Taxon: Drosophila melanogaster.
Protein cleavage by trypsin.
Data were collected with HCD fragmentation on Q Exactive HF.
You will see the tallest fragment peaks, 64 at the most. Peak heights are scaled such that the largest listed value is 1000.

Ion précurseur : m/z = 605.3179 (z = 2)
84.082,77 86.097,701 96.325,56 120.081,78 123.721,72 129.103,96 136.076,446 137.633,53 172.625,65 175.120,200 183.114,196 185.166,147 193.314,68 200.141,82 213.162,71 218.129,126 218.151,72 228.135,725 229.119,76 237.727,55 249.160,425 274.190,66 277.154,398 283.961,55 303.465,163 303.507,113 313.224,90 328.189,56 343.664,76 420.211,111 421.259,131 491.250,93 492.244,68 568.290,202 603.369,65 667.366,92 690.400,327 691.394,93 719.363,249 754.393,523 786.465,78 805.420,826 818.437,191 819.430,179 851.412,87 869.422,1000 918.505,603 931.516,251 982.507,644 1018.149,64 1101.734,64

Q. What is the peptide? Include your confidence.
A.
  AGVLDSVM[Oxidation]FVR (0.99)

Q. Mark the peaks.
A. immonium L/I at 86.097; immonium F at 120.081; y(1) at 175.120; internal VL-CO at 185.166; a(3) at 200.141; internal VL at 213.162; b(3) at 228.135; internal LD at 229.119; y(2) at 274.190; internal VLD at 328.189; y(3) at 421.259; y(4) at 568.290; y(5) at 667.366; y(6)-CH4SO at 690.400; y(6) at 754.393; y(7)-CH4SO at 805.420; y(7)-H2O at 851.412; y(7) at 869.422; y(8)-CH4SO at 918.505; y(8) at 982.507

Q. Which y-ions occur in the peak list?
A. y1, y2, y3, y4, y5, y6, y7 and y8.

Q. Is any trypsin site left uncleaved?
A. No site was missed.

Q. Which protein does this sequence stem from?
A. FI03275p (CG32164-RA, B5RIL6), residues 444 to 454 (not unique: other genes encoding it, 2).